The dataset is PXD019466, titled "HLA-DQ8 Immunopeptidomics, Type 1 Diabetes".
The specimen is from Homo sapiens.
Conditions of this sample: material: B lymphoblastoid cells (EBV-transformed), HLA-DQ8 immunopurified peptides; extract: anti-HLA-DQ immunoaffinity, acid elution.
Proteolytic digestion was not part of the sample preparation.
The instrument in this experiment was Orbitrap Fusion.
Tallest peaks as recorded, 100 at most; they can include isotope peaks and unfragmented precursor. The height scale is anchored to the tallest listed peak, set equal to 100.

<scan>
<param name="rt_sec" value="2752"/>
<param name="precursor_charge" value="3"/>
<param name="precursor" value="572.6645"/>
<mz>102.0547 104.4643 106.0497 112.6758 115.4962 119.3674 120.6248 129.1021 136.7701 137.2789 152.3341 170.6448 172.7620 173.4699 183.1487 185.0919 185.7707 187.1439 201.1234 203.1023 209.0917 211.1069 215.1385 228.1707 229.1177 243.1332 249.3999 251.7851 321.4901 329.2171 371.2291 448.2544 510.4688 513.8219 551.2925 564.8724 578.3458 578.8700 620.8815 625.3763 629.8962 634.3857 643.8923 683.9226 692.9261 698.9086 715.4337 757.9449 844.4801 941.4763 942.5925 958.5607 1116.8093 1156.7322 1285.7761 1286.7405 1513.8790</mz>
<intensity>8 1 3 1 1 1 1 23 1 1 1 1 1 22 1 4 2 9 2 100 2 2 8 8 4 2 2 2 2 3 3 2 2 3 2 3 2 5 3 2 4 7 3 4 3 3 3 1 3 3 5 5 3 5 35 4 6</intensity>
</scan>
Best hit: VKTLTGKTITLEVEPS
Confidence: 0.99
Next best: none found
Modifications: none
Formula: C76H134N18O26
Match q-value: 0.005
Observed mass: 1714.972 Da
Residues whose order the peaks leave open: V1-K2, L4-I9, T10-L11
Fragment annotation: 102.0547 = imm E, 106.0497 = y1, 185.0919 = y2-H2O, 187.1439 = internal-TL-CO, 201.1234 = internal-EV-CO, 203.1023 = y2, 211.1069 = internal-EV-H2O, 215.1385 = internal-TL, 228.1707 = b2, 229.1177 = internal-EV, 243.1332 = internal-LE, 329.2171 = b3, 513.8219 = b10-NH3^2, 578.8700 = b11^2, 634.3857 = b12-H2O^2, 683.9226 = b13-H2O^2, 692.9261 = b13^2, 942.5925 = b9, 1156.7322 = b11, 1285.7761 = b12, 1513.8790 = b14